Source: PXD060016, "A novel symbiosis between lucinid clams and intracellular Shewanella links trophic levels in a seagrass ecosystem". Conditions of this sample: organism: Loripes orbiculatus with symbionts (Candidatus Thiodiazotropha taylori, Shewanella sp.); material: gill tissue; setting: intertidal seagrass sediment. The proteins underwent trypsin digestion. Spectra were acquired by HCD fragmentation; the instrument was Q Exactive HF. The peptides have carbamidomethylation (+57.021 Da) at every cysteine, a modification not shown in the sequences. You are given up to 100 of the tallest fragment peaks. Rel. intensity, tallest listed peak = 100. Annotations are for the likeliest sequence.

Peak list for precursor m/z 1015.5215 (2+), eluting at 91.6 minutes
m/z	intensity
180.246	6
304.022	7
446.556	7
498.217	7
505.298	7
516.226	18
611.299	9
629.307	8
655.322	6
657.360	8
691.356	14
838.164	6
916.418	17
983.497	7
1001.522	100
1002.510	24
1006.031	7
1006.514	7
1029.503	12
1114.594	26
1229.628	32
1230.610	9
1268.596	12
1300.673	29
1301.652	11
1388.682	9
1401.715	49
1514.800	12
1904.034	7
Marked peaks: 505.298 (y5); 691.356 (y7); 1001.522 (y10); 1114.594 (y11); 1229.628 (y12); 1300.673 (y13); 1401.715 (y14); 1514.800 (y15); 516.226 (b5); 629.307 (b6); 916.418 (b9); 1029.503 (b10); 983.497 (y10-H2O); 498.217 (b5-H2O); 611.299 (b6-H2O); 1006.514 (prec-H2O++)
Putative peptide: LGSEEITADIPNVGESALSK [probable]
Modified residues: none; Molecular formula: C86H144N22O34; Error: +3.4 ppm; Backbone bonds with an ion: 8 of 19; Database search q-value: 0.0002